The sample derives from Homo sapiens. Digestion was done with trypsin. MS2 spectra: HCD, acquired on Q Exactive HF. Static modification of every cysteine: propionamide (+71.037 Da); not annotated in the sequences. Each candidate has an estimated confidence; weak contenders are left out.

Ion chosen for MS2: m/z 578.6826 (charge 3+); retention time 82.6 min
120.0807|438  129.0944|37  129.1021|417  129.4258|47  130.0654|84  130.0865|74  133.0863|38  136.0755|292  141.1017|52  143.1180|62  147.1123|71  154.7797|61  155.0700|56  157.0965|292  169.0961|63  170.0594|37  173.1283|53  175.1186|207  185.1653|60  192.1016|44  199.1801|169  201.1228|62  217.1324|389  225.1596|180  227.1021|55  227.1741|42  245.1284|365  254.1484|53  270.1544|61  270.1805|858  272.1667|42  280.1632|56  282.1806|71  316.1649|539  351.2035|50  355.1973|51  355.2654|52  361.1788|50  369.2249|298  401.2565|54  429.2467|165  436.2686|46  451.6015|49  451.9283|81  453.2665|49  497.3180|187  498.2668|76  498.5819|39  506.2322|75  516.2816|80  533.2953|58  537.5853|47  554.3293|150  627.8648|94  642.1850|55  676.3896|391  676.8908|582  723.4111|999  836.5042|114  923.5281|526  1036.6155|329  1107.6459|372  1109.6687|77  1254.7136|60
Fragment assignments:
120.0807,Imm-F
129.1021,a(2)
157.0965,b(2)
173.1283,int(LS-CO)
175.1186,y(1)
199.1801,int(LI-CO)
201.1228,int(LS)
217.1324,int(PF-CO)
227.1021,int(PE)
227.1741,int(LI)
245.1284,int(PF)
270.1805,b(3)
272.1667,y(2)
316.1649,int(PFA)
355.1973,int(PEK)
369.2249,y(3)
429.2467,int(IPFA)
453.2665,y(8)-H2O²⁺
497.3180,y(4)
516.2816,int(PFALS)
554.3293,y(10)²⁺
627.8648,y(11)²⁺
676.3896,y(12)²⁺
676.8908,y(12)²⁺ iso1
723.4111,y(6)
836.5042,y(7)
923.5281,y(8)
1036.6155,y(9)
1107.6459,y(10)
1254.7136,y(11)
Matches:
#1 GVLIPFALSLPEKPPR | 99%
Modified residues: none | Calculated mass: 1733.0240 Da | Error: +1.1 ppm | Cleavages seen: 13 of 15 | Protein match: Kelch repeat and BTB domain-containing protein 11 (KBTBD11, O94819)